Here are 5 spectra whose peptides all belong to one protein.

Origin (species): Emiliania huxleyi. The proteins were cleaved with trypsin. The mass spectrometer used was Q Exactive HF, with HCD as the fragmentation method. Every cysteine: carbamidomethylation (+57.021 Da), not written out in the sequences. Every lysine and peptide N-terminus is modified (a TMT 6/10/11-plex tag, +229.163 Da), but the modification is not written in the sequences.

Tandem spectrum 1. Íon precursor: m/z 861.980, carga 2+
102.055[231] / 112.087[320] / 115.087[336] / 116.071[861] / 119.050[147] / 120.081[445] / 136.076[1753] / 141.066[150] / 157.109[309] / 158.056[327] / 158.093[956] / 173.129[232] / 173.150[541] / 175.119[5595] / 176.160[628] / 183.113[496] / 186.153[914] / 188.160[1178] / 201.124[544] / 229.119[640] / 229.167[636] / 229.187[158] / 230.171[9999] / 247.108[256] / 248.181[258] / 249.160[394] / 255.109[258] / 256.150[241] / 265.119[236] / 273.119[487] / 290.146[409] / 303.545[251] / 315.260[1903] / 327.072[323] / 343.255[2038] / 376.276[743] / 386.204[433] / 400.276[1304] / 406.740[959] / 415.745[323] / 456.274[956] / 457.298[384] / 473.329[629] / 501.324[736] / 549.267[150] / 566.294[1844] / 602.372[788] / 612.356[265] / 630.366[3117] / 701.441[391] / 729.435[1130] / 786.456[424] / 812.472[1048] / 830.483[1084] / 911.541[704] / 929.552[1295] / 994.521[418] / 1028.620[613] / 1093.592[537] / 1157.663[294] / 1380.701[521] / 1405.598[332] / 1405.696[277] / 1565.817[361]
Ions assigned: 102.055 (imm E), 112.087 (imm R-NH3), 136.076 (imm Y), 157.109 (y1-H2O), 158.093 (y1-NH3), 173.129 (internal-VT-CO), 175.119 (y1), 183.113 (internal-VT-H2O), 201.124 (internal-VT), 229.119 (internal-EV), 230.171 (intact tag), 273.119 (y2-NH3), 290.146 (y2), 315.260 (a1), 343.255 (b1), 386.204 (y3-NH3), 400.276 (b2), 473.329 (a3), 501.324 (b3), 549.267 (y4-NH3), 566.294 (y4), 602.372 (a4), 612.356 (b4-H2O), 630.366 (b4), 701.441 (a5), 729.435 (b5), 812.472 (b6-H2O), 830.483 (b6), 911.541 (b7-H2O), 929.552 (b7), 994.521 (y8), 1028.620 (b8), 1093.592 (y9), 1157.663 (b9), 1380.701 (y12)
Matches:
1) LGTEVTVVEYLDR (99%)

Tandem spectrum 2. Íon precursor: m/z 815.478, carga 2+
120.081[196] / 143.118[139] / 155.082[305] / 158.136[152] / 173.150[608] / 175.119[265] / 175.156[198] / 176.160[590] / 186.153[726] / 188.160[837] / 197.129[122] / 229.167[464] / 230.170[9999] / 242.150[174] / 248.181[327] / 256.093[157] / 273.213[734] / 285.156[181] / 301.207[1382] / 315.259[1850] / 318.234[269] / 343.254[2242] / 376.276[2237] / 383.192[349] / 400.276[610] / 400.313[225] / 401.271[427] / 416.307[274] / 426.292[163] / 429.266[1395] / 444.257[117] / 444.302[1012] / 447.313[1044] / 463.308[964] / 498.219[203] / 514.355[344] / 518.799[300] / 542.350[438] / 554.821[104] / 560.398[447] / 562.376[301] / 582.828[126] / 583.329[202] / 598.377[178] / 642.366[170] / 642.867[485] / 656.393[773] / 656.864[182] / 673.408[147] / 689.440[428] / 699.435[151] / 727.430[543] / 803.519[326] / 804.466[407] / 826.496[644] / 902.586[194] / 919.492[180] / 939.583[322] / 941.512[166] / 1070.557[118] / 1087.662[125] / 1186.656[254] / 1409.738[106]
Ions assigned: 230.170 (intact tag), 315.259 (a1), 343.254 (b1), 376.276 (y1), 383.192 (internal-PGID), 416.307 (a2), 426.292 (b2-H2O), 444.302 (b2), 447.313 (y2), 498.219 (internal-PGIDD), 560.398 (y3), 598.377 (b4), 689.440 (y4), 804.466 (y5), 919.492 (y6), 941.512 (b7), 1070.557 (b8), 1186.656 (y9)
Matches:
1) ITPGIDDEIAK (99%)
Likely interfering peptide: AQINAVIQVSK/2 at m/z 815.01, with 429.266 (b2), 463.308 (y2), 542.350 (b3), 562.376 (y3), 656.393 (b4), 727.430 (b5), 803.519 (y5), 826.496 (b6), 902.586 (y6), 939.583 (b7), 1087.662 (y8)

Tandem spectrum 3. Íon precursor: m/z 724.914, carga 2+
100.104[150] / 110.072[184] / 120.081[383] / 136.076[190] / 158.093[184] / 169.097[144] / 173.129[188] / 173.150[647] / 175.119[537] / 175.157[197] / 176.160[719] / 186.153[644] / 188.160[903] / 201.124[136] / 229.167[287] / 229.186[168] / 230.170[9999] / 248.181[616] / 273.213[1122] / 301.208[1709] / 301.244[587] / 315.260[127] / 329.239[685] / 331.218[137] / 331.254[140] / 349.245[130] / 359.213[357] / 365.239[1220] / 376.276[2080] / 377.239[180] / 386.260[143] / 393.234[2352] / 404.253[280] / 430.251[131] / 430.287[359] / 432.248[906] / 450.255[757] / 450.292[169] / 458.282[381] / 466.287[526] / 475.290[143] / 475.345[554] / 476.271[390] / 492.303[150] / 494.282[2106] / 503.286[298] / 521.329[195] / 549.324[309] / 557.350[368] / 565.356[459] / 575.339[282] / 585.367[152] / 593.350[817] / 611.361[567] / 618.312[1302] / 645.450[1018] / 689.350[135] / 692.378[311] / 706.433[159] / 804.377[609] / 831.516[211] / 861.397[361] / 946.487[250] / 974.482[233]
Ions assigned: 230.170 (intact tag), 273.213 (a1), 301.208 (b1), 376.276 (y1), 404.253 (a2), 432.248 (b2), 475.290 (a3), 475.345 (y2), 503.286 (b3), 618.312 (b4), 645.450 (y4), 689.350 (b5), 804.377 (b6), 831.516 (y6), 861.397 (b7), 946.487 (a8), 974.482 (b8)
Matches:
1) AMADADGLVK (99%)

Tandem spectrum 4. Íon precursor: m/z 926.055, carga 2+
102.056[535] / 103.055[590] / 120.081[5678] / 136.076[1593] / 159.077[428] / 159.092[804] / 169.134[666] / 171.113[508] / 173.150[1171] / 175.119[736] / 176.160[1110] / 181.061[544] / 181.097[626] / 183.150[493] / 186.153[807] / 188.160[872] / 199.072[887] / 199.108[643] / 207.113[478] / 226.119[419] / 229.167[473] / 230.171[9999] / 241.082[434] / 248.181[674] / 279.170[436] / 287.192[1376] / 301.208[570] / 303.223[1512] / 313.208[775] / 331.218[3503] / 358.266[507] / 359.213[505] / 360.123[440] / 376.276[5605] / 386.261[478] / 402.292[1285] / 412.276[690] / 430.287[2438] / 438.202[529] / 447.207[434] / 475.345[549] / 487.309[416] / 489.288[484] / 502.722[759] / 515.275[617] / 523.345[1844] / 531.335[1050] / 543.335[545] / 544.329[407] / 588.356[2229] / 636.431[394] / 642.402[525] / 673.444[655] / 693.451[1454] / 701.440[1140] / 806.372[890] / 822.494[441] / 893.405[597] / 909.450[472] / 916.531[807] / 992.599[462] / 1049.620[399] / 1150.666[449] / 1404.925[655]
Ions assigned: 102.056 (imm E), 120.081 (imm F), 159.077 (internal-TG), 171.113 (internal-GL), 230.171 (intact tag), 303.223 (a1), 331.218 (b1), 358.266 (y1-H2O), 376.276 (y1), 402.292 (a2), 412.276 (b2-H2O), 430.287 (b2), 523.345 (y2), 531.335 (b3), 588.356 (b4), 636.431 (y3), 673.444 (a5), 693.451 (y4), 701.440 (b5), 822.494 (y5), 916.531 (b8), 992.599 (y7), 1049.620 (y8), 1150.666 (y9)
Matches:
1) TVTGLTGGIEGLFK (99%)

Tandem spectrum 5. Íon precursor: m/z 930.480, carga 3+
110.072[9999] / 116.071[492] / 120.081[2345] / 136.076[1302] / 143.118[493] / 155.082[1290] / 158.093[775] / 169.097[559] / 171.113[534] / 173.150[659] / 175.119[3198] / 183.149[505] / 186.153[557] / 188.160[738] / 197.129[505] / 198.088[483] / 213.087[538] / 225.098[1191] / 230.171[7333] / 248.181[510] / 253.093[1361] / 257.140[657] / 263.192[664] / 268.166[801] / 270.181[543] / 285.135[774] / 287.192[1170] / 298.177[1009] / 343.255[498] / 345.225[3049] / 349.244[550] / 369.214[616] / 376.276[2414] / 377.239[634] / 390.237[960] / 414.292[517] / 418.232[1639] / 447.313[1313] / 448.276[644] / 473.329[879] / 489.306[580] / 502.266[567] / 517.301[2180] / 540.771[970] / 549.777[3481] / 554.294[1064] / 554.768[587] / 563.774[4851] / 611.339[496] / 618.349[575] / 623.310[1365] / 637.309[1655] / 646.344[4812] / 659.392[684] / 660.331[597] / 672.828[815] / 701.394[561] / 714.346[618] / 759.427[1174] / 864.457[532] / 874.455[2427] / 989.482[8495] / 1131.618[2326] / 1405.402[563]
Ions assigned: 110.072 (imm H), 120.081 (imm F), 136.076 (imm Y), 143.118 (internal-GI-CO), 155.082 (internal-PG), 158.093 (y1-NH3), 171.113 (internal-GI), 175.119 (y1), 197.129 (internal-VP), 225.098 (internal-DH-CO), 230.171 (intact tag), 253.093 (internal-DH), 257.140 (internal-HF-CO), 268.166 (internal-PGI), 285.135 (internal-HF), 287.192 (b1), 345.225 (y3), 390.237 (a2), 418.232 (b2), 489.306 (a3), 502.266 (internal-PGIYA), 517.301 (b3), 554.768 (b8-H2O++), 563.774 (b8++), 618.349 (a4), 637.309 (b9++), 646.344 (b4), 672.828 (b10++), 701.394 (y7), 714.346 (b11-H2O++), 759.427 (b5), 864.457 (y8), 874.455 (b6), 989.482 (b7), 1131.618 (y11)
Matches:
1) GMVEIDDHFATNVPGIYAIGDAVR (99%)

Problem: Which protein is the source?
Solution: Dihydrolipoyl dehydrogenase (DLD1, R1FEK3).

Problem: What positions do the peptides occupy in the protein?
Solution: TVTGLTGGIEGLFK (111-124), LGTEVTVVEYLDR (221-233), ITPGIDDEIAK (234-244), GMVEIDDHFATNVPGIYAIGDAVR (319-342), AMADADGLVK (415-424).

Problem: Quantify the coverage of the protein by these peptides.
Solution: 72 of its 495 residues (15%).